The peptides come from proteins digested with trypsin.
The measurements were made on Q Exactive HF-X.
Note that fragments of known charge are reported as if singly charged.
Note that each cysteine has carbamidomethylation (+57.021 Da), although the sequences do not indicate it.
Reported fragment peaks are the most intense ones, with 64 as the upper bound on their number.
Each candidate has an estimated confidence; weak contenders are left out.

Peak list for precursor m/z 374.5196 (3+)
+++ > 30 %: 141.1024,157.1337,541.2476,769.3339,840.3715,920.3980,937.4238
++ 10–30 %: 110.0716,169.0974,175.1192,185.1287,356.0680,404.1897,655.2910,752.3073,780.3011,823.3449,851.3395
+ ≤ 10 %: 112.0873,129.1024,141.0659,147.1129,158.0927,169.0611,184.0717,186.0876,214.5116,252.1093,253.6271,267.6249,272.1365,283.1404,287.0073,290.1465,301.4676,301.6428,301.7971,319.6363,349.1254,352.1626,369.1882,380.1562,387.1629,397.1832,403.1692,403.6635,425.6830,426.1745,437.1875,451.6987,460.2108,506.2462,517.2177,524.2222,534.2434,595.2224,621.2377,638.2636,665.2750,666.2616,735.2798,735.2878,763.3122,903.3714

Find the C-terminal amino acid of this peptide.
Arginine (R)

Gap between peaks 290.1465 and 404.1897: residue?
The two peaks differ by 114.0432; this matches asparagine (N), residue mass 114.0429.

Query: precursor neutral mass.
1120.537 Da, where the mass equals 3 times (m/z − 1.00728).

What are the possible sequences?
  ALPANNHNDR (0.99)

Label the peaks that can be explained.
y1: 175.1192
y2: 290.1465
y3: 404.1897
y4: 541.2476
y5: 655.2910
y6: 769.3339
y7: 840.3715
y8: 937.4238
b2: 185.1287
y1-NH3: 158.0927
y2-H2O: 272.1365
y3-NH3: 387.1629
y4-NH3: 524.2222
y5-NH3: 638.2636
y5-NH3 2+: 319.6363
y6-NH3: 752.3073
y7-NH3: 823.3449
y8-NH3: 920.3980
y8-H2O 2+: 460.2108
a2: 157.1337
int(PA-CO): 141.1024
int(PA): 169.0974
int(AN): 186.0876
int(NH): 252.1093
int(PAN): 283.1404
int(PANN): 397.1832
int(ANNH): 437.1875
int(PANNH): 534.2434
immonium H: 110.0716
immonium R-NH3: 112.0873

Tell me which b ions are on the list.
b2.

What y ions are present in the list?
y1, y2, y3, y4, y5, y6, y7 and y8.

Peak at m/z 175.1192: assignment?
m/z 175.1192 represents y1, namely the last residue (R), charge 1+.